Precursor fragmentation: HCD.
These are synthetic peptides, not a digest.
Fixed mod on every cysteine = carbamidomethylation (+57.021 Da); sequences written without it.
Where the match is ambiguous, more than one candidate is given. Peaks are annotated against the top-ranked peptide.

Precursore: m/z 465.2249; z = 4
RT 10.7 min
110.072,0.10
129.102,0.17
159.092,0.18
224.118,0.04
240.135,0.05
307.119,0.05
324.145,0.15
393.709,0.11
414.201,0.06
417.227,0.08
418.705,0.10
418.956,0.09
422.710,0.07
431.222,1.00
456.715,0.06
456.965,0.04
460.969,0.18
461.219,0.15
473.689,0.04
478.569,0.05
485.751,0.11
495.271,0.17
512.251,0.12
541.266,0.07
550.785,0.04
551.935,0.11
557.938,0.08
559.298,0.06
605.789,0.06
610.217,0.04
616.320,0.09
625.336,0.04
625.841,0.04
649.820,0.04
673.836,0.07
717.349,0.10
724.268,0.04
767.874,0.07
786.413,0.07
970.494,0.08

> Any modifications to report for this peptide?
No, none.

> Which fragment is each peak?
431.222 [y7^2], 495.271 [y8^2 +K], 559.298 [y9^2 +Q], 616.320 [y10^2 +N], 673.836 [y11^2 +D], 717.349 [y12^2 +S], 478.569 [y12^3], 767.874 [y13^2 +T], 512.251 [y13^3], 557.938 [y14^3 +H], 418.705 [y14^4], 324.145 [b2 +WH], 422.710 [y7-NH3^2], 550.785 [y9-NH3^2], 724.268 [b6-NH3], 460.969 [prec-NH3^4], 110.072 [imm. H], 159.092 [imm. W], 418.956 [y14^4 isotope], 461.219 [prec-NH3^4 isotope]

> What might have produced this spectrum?
WHTSDNQKPVSRCSR [firm, 99%]